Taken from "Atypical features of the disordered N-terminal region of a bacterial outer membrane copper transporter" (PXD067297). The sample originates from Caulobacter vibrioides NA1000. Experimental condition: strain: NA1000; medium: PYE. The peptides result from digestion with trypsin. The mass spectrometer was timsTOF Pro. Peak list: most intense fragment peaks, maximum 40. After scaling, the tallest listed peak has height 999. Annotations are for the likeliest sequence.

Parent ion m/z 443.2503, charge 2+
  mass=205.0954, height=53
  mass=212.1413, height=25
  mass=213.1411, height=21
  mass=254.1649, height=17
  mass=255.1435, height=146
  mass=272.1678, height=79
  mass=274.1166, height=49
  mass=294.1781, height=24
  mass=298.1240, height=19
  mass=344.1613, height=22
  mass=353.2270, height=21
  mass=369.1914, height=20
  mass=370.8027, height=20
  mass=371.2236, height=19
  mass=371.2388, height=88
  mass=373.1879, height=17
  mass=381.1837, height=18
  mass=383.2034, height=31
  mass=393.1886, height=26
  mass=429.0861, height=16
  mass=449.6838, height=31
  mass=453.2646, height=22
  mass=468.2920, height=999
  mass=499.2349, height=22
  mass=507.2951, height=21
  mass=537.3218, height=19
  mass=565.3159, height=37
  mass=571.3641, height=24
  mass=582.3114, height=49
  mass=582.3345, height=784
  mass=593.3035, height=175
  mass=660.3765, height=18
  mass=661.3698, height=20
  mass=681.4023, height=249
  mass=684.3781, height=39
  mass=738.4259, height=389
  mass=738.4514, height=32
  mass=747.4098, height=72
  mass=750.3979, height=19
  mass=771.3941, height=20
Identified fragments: 205.0954 -> b2; 255.1435 -> y2-NH3; 272.1678 -> y2; 294.1781 -> int. PVP; 353.2270 -> y3-H2O; 371.2388 -> y3; 468.2920 -> y4; 582.3345 -> y5; 681.4023 -> y6; 738.4259 -> y7
Interpretation: FGVNPVPR
Posterior probability: 0.99
Other possibilities: none
Modified residues: none
Formula: C41H64N12O10
Calculated monoisotopic mass: 884.4868 Da
Mass error: -0.9 ppm
Share of listed intensity explained: 75%
Backbone bonds with an ion: 6 of 7
Protein match: TonB-dependent receptor (CCNA_02910, A0A0H3CBS1)
Location: 867-874
Species: Caulobacter vibrioides
Peptide ends: one end was not made by the enzyme
Residues the ladder does not order: P7-R8